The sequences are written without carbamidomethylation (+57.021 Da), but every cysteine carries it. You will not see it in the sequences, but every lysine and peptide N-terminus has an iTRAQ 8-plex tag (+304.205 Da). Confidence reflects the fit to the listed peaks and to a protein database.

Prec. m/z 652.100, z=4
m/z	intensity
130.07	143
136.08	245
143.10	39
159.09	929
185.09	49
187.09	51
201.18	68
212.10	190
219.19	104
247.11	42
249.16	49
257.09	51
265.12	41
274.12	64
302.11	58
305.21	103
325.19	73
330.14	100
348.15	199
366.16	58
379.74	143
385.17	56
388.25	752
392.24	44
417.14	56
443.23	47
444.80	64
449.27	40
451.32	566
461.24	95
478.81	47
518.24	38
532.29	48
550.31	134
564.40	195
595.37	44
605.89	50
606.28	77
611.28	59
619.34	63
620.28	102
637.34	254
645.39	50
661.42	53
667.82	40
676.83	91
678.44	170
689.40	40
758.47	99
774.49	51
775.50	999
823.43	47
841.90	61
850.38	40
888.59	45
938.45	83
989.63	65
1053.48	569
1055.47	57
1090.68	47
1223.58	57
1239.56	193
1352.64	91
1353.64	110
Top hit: SGTSWDDWLYTTLPNLK
Match confidence: confident, 99%
Other contenders: none
Modifications: only the fixed ones
Formula: C106[13C]14H181N27[15N]2O35
Intensity explained: 80%
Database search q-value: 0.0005
Protein match: Flavodoxin-like domain-containing protein (PTTT1_LOCUS35102, A0A8J9X989)
Species: Phaeodactylum tricornutum
Precursor neutral mass: 2604.371 Da
Order taken from the database: none
Marked peaks:
130.07	143	unknown
136.08	245	immonium Y
143.10	39	unknown
159.09	929	immonium W
185.09	49	unknown
187.09	51	unknown
201.18	68	unknown
212.10	190	internal PN
219.19	104	unknown
247.11	42	internal YT-H2O
249.16	49	unknown
257.09	51	unknown
265.12	41	internal YT
274.12	64	internal SW
302.11	58	internal WD
305.21	103	cleaved tag
325.19	73	internal LPN
330.14	100	unknown
348.15	199	internal YTT-H2O
366.16	58	internal YTT
379.74	143	y4-NH3++
385.17	56	unknown
388.25	752	y4++
392.24	44	b1
417.14	56	internal WDD
443.23	47	unknown
444.80	64	y5++
449.27	40	b2
451.32	566	y1
461.24	95	unknown
478.81	47	unknown
518.24	38	unknown
532.29	48	b3-H2O
550.31	134	b3
564.40	195	y2
595.37	44	unknown
605.89	50	unknown
606.28	77	unknown
611.28	59	unknown
619.34	63	b4-H2O
620.28	102	unknown
637.34	254	b4
645.39	50	unknown
661.42	53	y3-NH3
667.82	40	unknown
676.83	91	unknown
678.44	170	y3
689.40	40	unknown
758.47	99	y4-NH3
774.49	51	unknown
775.50	999	y4
823.43	47	b5
841.90	61	unknown
850.38	40	unknown
888.59	45	y5
938.45	83	b6
989.63	65	y6
1053.48	569	b7
1055.47	57	unknown
1090.68	47	y7
1223.58	57	unknown
1239.56	193	b8
1352.64	91	b9
1353.64	110	b9 isotope

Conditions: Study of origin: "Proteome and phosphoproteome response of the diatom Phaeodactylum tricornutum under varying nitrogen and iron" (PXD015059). This one is from Phaeodactylum tricornutum. Experimental condition: material: cells. The digestion used trypsin. Instrument of acquisition: LTQ Orbitrap Velos.